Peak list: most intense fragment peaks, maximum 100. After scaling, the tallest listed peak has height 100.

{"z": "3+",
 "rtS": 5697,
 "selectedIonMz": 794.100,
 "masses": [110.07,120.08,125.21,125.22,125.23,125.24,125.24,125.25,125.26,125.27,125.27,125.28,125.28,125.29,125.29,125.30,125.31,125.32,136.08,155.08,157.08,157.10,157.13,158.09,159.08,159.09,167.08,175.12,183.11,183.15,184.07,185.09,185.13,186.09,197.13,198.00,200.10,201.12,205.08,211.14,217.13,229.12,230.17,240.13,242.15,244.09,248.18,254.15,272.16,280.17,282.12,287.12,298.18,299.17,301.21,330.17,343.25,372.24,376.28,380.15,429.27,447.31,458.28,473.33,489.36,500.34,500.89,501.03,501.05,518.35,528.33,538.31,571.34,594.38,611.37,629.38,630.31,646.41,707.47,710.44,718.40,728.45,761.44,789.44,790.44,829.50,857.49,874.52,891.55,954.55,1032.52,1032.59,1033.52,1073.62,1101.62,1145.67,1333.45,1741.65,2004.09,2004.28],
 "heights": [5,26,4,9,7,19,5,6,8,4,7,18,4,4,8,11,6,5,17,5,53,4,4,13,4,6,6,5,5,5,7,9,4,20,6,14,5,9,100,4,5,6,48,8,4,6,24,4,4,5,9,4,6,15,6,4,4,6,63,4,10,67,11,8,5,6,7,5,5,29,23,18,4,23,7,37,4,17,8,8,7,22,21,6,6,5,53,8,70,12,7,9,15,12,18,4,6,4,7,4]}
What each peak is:
  376.28 y1+ +K(tmt)
  447.31 y2+ +A
  518.35 y3+ +A
  646.41 y4+ +Q
  761.44 y5+ +D
  874.52 y6+ +L
  1032.59 y8+ +SA
  1145.67 y9+ +I
  186.09 b2+ +NA
  299.17 b3+ +I
  630.31 b6+ +TTE
  500.34 y3-H2O+
  629.38 y4-NH3+
  857.49 y6-NH3+
  158.09 a2+
  254.15 int ISA-H2O
  272.16 int ISA
  330.17 int TDI
  380.15 int YTD
  136.08 immonium Y
  230.17 cleaved tag
What it could be: {"NAITTELYTDIISALDQAAK(tmt)": 0.99}
Modifications: a TMT 6/10/11-plex tag on K20; Elemental formula: C102[13C]4H175N24[15N]O36; Calculated monoisotopic mass: 2379.2736 Da; Share of listed intensity explained: 34%; Backbone bonds with an ion: 11 of 19; From protein: Enoyl-CoA delta isomerase 2 (eci2, A0A8C5F871); Position in protein: 163-182; Species: Gadus morhua; Residues whose order the peaks leave open: N1-A2, T4-E6, L7-I11, S13-A14

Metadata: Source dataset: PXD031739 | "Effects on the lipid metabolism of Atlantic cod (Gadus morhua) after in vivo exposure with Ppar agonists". The sample analysed here came from Gadus morhua. Juvenile male Atlantic cod were injected with the Ppar agonists WY-14,643 or GW501516 at low and high dose, or with solvent control. Liver proteomics with TMT 10-plex labelling was used to study effects on lipid metabolism. Experimental condition: material: liver. Digest: trypsin. Run on Q Exactive, fragmented with HCD.